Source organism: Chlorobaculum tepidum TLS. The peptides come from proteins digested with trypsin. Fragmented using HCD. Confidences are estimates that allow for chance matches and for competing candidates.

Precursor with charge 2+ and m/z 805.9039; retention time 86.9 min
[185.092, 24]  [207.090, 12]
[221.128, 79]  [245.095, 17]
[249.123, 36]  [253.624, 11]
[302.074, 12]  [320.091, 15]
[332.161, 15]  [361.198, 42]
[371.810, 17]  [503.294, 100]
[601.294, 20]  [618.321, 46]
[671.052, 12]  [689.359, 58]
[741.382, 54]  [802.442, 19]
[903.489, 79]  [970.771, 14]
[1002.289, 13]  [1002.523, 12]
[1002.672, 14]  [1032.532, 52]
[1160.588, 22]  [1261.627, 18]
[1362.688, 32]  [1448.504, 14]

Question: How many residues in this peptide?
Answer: 15 residues.

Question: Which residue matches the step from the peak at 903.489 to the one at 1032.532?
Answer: The residue matching the gap of 129.043 is glutamate (E), residue mass 129.043.

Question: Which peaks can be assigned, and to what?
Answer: 503.294: y5, 618.321: y6, 689.359: y7, 802.442: y8, 903.489: y9, 1032.532: y10, 1160.588: y11, 1362.688: y13, 249.123: b2, 601.294: y6-NH3, 332.161: b3-H2O, 221.128: a2

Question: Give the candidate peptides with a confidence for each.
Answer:
#1 TFTTQETLAN[Deamidated]AVSAR | near certain, 98%